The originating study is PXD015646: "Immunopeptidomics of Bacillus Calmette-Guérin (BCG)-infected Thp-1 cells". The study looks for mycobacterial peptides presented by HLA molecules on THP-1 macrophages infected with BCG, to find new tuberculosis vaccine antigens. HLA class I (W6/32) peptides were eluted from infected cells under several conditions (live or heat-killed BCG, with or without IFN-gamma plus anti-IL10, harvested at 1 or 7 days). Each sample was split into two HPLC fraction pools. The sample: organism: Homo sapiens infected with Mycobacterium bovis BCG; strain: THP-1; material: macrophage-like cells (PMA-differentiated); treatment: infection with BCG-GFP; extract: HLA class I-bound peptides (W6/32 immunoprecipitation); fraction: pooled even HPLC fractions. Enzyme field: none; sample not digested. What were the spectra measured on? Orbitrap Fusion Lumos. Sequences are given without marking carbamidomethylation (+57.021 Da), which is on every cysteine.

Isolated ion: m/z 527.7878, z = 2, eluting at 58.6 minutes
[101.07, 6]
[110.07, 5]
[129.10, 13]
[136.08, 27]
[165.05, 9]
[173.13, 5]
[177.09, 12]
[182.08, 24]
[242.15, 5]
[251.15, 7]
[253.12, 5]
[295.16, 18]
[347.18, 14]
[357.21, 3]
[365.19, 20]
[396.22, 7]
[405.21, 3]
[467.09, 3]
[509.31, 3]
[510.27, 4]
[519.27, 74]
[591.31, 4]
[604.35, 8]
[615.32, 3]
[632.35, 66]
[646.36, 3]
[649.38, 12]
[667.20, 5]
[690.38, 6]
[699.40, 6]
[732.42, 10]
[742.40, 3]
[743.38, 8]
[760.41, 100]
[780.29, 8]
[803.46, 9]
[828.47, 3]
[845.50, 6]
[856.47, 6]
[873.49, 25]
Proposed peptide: HLNPGLQLY (prob. 99%)
Precursor error: +0.3 ppm | Matched intensity: 82% | Measured neutral mass: 1053.561 Da | Residues the ladder does not order: H1-L2, P4-G5
Peak identities: 101.07 = Q immonium; 110.07 = H immonium; 136.08 = Y immonium; 182.08 = y1; 242.15 = LQ internal; 251.15 = b2; 295.16 = y2; 347.18 = b3-H2O; 365.19 = b3; 396.22 = PGLQ internal; 405.21 = y3-H2O; 509.31 = PGLQL internal; 519.27 = b5; 604.35 = a6; 615.32 = b6-NH3; 632.35 = b6; 690.38 = y6; 732.42 = a7; 742.40 = b7-H2O; 743.38 = b7-NH3; 760.41 = b7; 845.50 = a8; 856.47 = b8-NH3; 873.49 = b8